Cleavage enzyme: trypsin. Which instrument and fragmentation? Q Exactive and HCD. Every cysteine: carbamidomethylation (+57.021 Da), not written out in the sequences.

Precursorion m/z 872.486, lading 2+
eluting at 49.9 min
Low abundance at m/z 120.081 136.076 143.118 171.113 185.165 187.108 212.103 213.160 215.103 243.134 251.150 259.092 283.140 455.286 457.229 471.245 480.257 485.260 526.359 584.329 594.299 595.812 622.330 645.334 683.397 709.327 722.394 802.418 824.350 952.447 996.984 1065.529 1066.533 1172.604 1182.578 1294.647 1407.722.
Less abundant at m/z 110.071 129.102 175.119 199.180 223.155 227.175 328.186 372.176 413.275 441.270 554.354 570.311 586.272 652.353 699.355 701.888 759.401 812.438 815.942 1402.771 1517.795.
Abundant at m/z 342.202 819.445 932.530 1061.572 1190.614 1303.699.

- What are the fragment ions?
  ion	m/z
y1 +R	175.119
y4 +AAY	480.257
y5 +N	594.299
y6 +K	722.394
y7 +P	819.445
y8 +I	932.530
y9 +E	1061.572
y10 +E	1190.614
y10++	595.812
y11 +L	1303.699
y11++	652.353
y12 +V	1402.771
y12++	701.888
y13 +D	1517.795
y13++	759.401
y14++ +L	815.942
b2 +IL	227.175
b3 +D	342.202
b4 +V	441.270
b5 +L	554.354
b6 +E	683.397
b7 +E	812.438
y7-NH3	802.418
y10-H2O	1172.604
a2	199.180
a4	413.275
a5	526.359
internal VL-CO	185.165
internal DV-CO	187.108
internal VL	213.160
internal DV	215.103
internal LE	243.134
internal EE	259.092
internal LDV	328.186
internal LEE	372.176
internal DVLE	457.229
internal VLEE	471.245
internal LEEI	485.260
internal PKNAAY	645.334
imm Y	136.076

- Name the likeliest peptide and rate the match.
  ILDVLEEIPKNAAYR
Est. probability: 0.99

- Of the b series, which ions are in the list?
  b2, b3, b4, b5, b6 and b7.